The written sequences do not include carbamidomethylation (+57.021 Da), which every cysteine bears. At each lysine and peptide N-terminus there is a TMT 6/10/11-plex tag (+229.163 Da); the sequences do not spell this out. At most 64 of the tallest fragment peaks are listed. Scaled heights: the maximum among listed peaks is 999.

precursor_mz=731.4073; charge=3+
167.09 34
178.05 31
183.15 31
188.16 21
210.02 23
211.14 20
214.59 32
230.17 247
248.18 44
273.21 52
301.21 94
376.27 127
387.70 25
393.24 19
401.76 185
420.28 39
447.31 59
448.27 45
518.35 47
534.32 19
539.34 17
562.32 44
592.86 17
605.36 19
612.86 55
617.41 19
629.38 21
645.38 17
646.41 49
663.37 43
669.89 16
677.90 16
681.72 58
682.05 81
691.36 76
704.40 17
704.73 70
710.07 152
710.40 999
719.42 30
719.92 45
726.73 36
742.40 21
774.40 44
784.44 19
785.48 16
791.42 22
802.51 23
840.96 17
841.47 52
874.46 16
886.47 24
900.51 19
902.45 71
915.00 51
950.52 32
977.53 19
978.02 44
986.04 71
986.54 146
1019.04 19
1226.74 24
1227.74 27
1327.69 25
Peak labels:
- y1 +K, 376.27
- y2 +A, 447.31
- y3 +A, 518.35
- y4 +Q, 646.41
- y5 +R, 802.51
- y5^2, 401.76
- y9, 1226.74
- y10^2 +Q, 677.90
- b1 +A, 301.21
- b2 +F, 448.27
- b3 +N, 562.32
- b4 +E, 691.36
- y4-NH3, 629.38
- y5-NH3, 785.48
- y5-NH3^2, 393.24
- y6-NH3, 900.51
- y9-NH3^2, 605.36
- b5-CH4SO, 774.40
- b6-CH4SO, 902.45
- a1, 273.21
- a2, 420.28
- a3, 534.32
- a4, 663.37
- parent-CH4SO^3, 710.07
- whole tag, 230.17
- y9 M+1, 1227.74
Call: AFNEM(ox)QPIVDRQAAK (0.90)
Mods: oxidation on M5; Theoretical neutral mass: 2191.1825 Da; Cleavages seen: 11 of 14; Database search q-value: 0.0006

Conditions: Enzyme: trypsin.